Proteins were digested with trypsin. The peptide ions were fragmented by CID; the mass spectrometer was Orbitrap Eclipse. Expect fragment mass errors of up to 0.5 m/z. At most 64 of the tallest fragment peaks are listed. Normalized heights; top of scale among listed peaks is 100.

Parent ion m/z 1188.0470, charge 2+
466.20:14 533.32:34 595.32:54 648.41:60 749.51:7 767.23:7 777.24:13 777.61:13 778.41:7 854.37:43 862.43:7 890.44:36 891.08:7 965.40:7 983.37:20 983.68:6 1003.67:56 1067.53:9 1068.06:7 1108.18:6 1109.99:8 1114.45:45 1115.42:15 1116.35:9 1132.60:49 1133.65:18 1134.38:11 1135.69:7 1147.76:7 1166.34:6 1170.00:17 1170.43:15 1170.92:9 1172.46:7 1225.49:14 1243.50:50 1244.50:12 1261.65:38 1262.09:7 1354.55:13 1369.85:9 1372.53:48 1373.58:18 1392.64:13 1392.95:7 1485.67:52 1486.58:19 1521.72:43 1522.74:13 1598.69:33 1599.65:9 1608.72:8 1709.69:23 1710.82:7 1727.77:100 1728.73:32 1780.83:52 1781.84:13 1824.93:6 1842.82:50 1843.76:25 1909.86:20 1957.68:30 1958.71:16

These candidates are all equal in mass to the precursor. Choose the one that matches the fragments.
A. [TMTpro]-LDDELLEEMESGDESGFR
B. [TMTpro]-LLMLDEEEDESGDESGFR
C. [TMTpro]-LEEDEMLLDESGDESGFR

[TMTpro]-LDDELLEEMESGDESGFR, option A.

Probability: 99%
Fragment matches: 466.20: y4, 533.32: b2, 595.32: y5, 648.41: b3, 767.23: y7, 777.24: b4, 854.37: y8, 862.43: a5, 890.44: b5, 965.40: y9-H2O, 983.37: y9, 1003.67: b6, 1114.45: y10, 1115.42: y10 M+1, 1132.60: b7, 1133.65: b7 M+1, 1225.49: y11-H2O, 1243.50: y11, 1244.50: y11 M+1, 1261.65: b8, 1354.55: y12-H2O, 1372.53: y12, 1373.58: y12 M+1, 1392.64: b9, 1485.67: y13, 1486.58: y13 M+1, 1521.72: b10, 1522.74: b10 M+1, 1598.69: y14, 1599.65: y14 M+1, 1608.72: b11, 1709.69: y15-H2O, 1710.82: y15-H2O M+1, 1727.77: y15, 1728.73: y15 M+1, 1780.83: b13, 1781.84: b13 M+1, 1824.93: y16-H2O, 1842.82: y16, 1843.76: y16 M+1, 1909.86: b14, 1957.68: y17, 1958.71: y17 M+1